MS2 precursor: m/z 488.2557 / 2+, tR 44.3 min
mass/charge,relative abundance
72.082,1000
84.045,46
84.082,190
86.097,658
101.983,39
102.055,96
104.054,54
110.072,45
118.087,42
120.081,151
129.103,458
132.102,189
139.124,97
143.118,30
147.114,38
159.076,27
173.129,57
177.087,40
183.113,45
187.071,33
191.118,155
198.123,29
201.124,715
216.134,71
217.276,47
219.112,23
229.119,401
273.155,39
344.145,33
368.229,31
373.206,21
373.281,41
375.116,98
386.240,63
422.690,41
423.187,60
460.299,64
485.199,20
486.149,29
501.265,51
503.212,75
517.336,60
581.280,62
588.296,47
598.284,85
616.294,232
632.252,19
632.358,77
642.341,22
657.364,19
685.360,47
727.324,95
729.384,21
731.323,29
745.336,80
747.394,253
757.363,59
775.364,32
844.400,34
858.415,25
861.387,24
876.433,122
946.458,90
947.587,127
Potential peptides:
1. VEDDGSKII | 99%
Modified residues: none | Formula: C41H70N10O17 | Theoretical neutral mass: 974.4920 Da | Share of listed intensity explained: 60% | From protein: Regulation of nuclear pre-mRNA domain-containing protein 2 (RPRD2, Q5VT52) | Protein positions: 376-384 | Protein's organism: Homo sapiens | Neutral mass: 974.497 Da | Order taken from the database: G5-S6
Ions assigned: 132.102 is y1, 373.281 is y3, 517.336 is y5, 632.358 is y6, 747.394 is y7, 876.433 is y8, 229.119 is b2, 344.145 is b3, 731.323 is b7, 844.400 is b8, 729.384 is y7-18, 858.415 is y8-18, 201.124 is a2, 198.123 is SK-18 internal, 216.134 is SK internal, 273.155 is GSK internal, 375.116 is DDGS internal, 386.240 is GSKI internal, 72.082 is immonium V, 84.045 is immonium E-18, 84.082 is immonium K-17, 86.097 is immonium L/I, 102.055 is immonium E

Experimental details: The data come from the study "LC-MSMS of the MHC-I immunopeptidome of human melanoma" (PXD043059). Species of origin: Homo sapiens. Conditions of this sample: extract: MHC class I immunoprecipitated peptides. Undigested sample; no protease applied. Mass spectrometer: orbitrap.